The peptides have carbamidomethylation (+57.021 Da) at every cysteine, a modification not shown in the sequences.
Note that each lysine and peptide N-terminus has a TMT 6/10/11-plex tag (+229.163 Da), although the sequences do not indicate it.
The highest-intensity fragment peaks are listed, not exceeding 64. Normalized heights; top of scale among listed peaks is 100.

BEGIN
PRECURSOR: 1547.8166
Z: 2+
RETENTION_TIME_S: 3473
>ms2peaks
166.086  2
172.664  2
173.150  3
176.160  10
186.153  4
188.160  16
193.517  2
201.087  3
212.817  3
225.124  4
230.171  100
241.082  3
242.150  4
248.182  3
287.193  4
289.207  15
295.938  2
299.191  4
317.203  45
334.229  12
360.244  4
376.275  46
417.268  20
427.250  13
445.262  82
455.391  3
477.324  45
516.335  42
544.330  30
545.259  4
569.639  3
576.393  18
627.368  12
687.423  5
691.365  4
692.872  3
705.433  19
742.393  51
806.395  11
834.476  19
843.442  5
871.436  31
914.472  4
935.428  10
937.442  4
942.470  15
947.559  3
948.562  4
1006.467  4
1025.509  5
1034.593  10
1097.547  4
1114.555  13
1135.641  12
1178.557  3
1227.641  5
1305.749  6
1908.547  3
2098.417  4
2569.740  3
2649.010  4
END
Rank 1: SQVM(+15.99)DEATALQLQEGLTSIEEVTK
Match probability: 99%
Modified residues: oxidation on M4
Theoretical neutral mass: 3093.6157 Da
Error: +0.9 ppm
Bonds covered: 17 of 23
Observed mass: 3093.619 Da
Stretches of unproven order: T8-A9, L10-E14, G15-L16
Interpreted peaks: 201.087 (int EA); 230.171 (whole tag); 242.150 (int LQ); 289.207 (a1); 317.203 (b1); 376.275 (y1); 417.268 (a2); 427.250 (b2-H2O); 445.262 (b2); 477.324 (y2); 516.335 (a3); 544.330 (b3); 576.393 (y3); 627.368 (b4-CH4SO); 687.423 (y4-H2O); 691.365 (b4); 705.433 (y4); 742.393 (b5-CH4SO); 806.395 (b5); 834.476 (y5); 871.436 (b6-CH4SO); 935.428 (b6); 942.470 (b7-CH4SO); 947.559 (y6); 1006.467 (b7); 1034.593 (y7); 1114.555 (b9-CH4SO); 1135.641 (y8); 1178.557 (b9); 1227.641 (b10-CH4SO); 1305.749 (y10)

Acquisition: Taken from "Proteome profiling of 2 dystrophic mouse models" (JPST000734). Sample: Mus musculus. Experimental condition: strain: C57BL/6 background; material: tibialis anterior muscle; health: mixed: healthy and Duchenne muscular dystrophy models; time: 80 weeks of age; multiplexed genotypes: wild type, mdx, mdx52 (3 mice each); fraction: IEF fraction 13. Proteins were digested with trypsin. MS2 spectra: HCD, acquired on Q Exactive.